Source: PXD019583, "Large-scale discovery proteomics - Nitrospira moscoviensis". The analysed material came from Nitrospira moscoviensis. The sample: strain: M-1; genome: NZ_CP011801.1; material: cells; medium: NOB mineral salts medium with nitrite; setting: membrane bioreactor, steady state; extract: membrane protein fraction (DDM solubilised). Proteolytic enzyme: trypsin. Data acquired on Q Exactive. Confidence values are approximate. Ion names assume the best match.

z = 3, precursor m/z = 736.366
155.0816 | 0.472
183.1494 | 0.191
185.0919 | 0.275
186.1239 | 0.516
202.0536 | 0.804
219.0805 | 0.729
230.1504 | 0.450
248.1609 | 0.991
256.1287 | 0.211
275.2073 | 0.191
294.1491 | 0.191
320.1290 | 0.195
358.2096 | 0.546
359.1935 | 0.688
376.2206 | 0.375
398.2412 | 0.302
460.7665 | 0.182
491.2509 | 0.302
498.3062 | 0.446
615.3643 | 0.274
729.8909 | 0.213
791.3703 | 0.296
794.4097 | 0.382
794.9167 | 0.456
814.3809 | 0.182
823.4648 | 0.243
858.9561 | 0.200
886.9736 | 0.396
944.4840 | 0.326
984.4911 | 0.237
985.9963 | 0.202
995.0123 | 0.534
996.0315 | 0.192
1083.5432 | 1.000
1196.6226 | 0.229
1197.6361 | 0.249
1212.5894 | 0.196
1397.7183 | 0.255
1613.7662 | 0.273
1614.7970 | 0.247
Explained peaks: 155.0816 (b2-CH4SO), 186.1239 (GK internal), 219.0805 (b2), 230.1504 (y2-H2O), 248.1609 (y2), 256.1287 (b3-CH4SO), 320.1290 (b3), 358.2096 (y3-H2O), 359.1935 (y3-NH3), 376.2206 (y3), 491.2509 (y4), 729.8909 (y12²⁺), 791.3703 (y6), 794.4097 (y13²⁺), 794.9167 (y13²⁺ isotope), 886.9736 (y15²⁺), 944.4840 (y16²⁺), 985.9963 (y17-H2O²⁺), 995.0123 (y17²⁺)
Call: AM[+15.9949]TN[+0.9840]GKEVGLRLEWNDQTK
Confidence: highly likely, 95%
Molecular formula: C93H151N27O33S
Theoretical neutral mass: 2206.0688 Da
Explained intensity: 57%
Bonds covered: 9 of 18
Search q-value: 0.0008
From protein: Putative Nitrite oxidoreductase, membrane subunit (NITMOv2_3624, A0A0K2GGE5)
Protein positions: 91-109
Taxon: Nitrospira moscoviensis
Stretches of unproven order: A1-M2, G5-K6, V8-E13, W14-N15, T18-K19